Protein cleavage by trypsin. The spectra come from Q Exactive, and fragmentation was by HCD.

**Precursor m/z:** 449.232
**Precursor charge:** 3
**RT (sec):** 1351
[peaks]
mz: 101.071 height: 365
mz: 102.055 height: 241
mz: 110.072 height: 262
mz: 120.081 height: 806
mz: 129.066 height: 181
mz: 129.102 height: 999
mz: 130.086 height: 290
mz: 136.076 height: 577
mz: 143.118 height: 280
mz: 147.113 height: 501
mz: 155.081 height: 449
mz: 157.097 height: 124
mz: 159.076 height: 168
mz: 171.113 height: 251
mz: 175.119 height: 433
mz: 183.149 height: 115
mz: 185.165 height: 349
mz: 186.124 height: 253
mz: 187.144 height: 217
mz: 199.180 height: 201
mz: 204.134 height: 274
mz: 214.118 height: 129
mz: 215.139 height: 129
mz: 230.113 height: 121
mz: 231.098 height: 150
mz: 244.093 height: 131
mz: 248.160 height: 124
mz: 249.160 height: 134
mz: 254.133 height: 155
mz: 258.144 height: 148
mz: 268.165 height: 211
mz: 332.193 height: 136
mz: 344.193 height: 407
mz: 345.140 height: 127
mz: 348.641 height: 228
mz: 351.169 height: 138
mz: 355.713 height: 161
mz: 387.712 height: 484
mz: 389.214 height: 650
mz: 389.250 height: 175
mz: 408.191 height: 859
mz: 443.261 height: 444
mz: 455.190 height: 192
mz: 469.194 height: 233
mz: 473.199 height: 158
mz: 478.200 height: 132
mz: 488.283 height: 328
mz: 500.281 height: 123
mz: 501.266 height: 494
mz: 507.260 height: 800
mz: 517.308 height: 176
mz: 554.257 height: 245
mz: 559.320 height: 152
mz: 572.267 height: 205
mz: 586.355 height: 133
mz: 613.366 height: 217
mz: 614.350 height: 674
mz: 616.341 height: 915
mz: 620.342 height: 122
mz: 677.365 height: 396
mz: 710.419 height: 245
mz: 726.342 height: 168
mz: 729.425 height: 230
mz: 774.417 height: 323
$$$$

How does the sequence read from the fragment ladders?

The neutral mass of the precursor (m/z 449.232, 3+) is 1344.674 Da.

With water plus a proton (19.018) as the starting point, the y ladder from the C-terminus reads:
y1 147.113: +128.095 = K
y2 204.134: +57.021 = G
y3 351.169: +147.035 = M(+15.99)
y4 408.191: +57.022 = G
y5 507.260: +99.069 = V
y6 620.342: +113.082 = L/I
y7 677.365: +57.023 = G
y8 774.417: +97.052 = P
Whole peptide (MH+) minus the last y ion: 571.26 = a gap that this step does not resolve

b ladder, read from the N-terminal end, beginning with a proton (1.007):
b? 129.066: +128.059 = possibly Q, or A + G
b? 230.113: +101.047 = T
b? 473.199: +243.086 = possibly D + Q, or E + N, or G + W
b? 572.267: +99.068 = V
b? 726.342: +154.075 = possibly G + P

What the steps support is <gap 128.059>T<gap 243.086>VPGLVGM[+15.9949]GK; they leave the rest open. Each L may be isoleucine.

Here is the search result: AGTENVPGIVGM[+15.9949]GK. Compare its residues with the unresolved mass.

AG weighs 128.059, for the gap of 128.059.
EN weighs 243.086, for the gap of 243.086.
The peptide's calculated mass is 1344.671 Da.

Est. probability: 99%
Ion assignments:
  101.07 a2
  102.06 E immonium
  129.07 b2
  129.10 y1-H2O
  130.09 y1-NH3
  147.11 y1
  186.12 y2-H2O
  204.13 y2
  230.11 b3
  254.13 y5^2
  268.17 int. PGI
  344.19 y4-CH4SO
  345.14 int. TEN
  351.17 y3
  355.71 y8-CH4SO^2
  387.71 y8^2
  408.19 y4
  443.26 y5-CH4SO
  455.19 b5-H2O
  473.20 b5
  507.26 y5
  554.26 b6-H2O
  572.27 b6
  613.37 y7-CH4SO
  620.34 y6
  677.37 y7
  710.42 y8-CH4SO
  726.34 b8
  774.42 y8